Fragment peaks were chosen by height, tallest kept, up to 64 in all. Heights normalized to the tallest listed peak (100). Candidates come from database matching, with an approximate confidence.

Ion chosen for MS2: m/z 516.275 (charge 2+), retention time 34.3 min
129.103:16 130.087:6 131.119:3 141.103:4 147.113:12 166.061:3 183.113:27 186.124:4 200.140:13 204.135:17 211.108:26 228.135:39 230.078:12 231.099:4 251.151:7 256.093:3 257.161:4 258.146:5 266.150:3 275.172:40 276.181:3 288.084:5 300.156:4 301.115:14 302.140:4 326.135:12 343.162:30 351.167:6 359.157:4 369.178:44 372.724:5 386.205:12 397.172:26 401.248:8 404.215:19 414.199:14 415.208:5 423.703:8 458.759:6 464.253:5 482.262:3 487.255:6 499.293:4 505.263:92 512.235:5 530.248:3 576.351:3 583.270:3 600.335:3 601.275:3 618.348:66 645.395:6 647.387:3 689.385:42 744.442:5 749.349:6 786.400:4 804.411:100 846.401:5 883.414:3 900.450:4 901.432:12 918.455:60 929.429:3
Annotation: y1-H2O 129.103; y1-NH3 130.087; y1 147.113; y2-H2O 186.124; a2 200.140; y2 204.135; b2-NH3 211.108; b2 228.135; internal ND 230.078; internal TE 231.099; y3-H2O 257.161; y3-NH3 258.146; y3 275.172; internal DAI 300.156; internal NDA 301.115; b3-NH3 326.135; b3 343.162; internal TEAG 359.157; y4-H2O 386.205; b4-NH3 397.172; y4 404.215; b4 414.199; y5-H2O 487.255; y5 505.263; y6-H2O 600.335; y6 618.348; y7 689.385; y8-H2O 786.400; y8 804.411; y9-H2O 900.450; y9-NH3 901.432; y9 918.455
Best candidate: LNDAITEAGK
Estimated confidence: 99%
Alternatives: none close
Modifications: none
Molecular formula: C43H74N12O17
Explained intensity: 78%
Cleavages seen: 9 of 9
Species: Homo sapiens
Observed mass: 1030.535 Da

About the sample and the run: Origin (species): Homo sapiens. These are HCD spectra.